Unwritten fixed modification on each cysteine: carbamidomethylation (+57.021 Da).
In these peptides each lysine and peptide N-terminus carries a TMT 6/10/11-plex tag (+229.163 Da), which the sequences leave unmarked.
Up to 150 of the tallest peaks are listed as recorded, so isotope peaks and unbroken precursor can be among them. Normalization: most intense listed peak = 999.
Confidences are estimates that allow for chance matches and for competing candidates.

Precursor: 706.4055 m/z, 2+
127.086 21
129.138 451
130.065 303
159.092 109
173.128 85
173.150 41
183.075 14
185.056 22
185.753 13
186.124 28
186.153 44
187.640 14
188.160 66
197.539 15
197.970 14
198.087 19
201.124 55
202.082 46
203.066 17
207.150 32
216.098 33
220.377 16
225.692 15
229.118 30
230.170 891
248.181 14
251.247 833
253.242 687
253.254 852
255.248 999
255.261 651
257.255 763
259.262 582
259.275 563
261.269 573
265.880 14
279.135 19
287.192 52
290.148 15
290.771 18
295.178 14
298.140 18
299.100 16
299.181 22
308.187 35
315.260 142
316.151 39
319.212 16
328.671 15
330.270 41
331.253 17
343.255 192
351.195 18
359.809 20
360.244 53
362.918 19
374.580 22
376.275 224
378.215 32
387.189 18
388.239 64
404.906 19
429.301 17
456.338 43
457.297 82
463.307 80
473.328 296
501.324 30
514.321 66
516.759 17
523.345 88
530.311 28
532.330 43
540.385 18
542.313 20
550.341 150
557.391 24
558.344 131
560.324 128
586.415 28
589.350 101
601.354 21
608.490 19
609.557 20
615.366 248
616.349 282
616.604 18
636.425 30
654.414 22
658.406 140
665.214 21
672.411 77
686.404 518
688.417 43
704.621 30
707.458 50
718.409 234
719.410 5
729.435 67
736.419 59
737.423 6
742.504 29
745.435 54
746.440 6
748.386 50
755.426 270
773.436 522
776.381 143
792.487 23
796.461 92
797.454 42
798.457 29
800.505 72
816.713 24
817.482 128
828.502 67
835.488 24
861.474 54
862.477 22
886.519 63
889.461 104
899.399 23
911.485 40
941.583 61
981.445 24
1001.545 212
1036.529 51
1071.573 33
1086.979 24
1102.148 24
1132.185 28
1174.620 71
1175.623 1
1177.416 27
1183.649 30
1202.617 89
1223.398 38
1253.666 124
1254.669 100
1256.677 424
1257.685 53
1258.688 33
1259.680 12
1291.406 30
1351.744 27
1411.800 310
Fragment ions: 376.275 y1 +K, 523.345 y2 +F, 636.425 y3 +L, 796.461 y4 +C, 911.485 y5 +D, 287.192 b1 +G, 388.239 b2 +T, 501.324 b3 +L, 616.349 b4 +D, 776.381 b5 +C, 889.461 b6 +L, 1036.529 b7 +F, 360.244 a2, 473.328 a3, 748.386 a5, 861.474 a6, 1411.800 precursor, 230.170 intact tag, 129.138 reporter, 862.477 a6 isotope
Candidates:
- GTLDCLFK [90%]
Modified residues: only the fixed ones; Chemical formula: C58[13C]8H108N12[15N]2O17S; Error: +1.3 ppm; Share of listed intensity explained: 19%; Cleavages seen: 7 of 7; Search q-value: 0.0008; Order not shown by the fragments: none

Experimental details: Organism(s): Mytilus galloprovincialis. Proteolysis was carried out with trypsin. Run on LTQ Orbitrap Elite.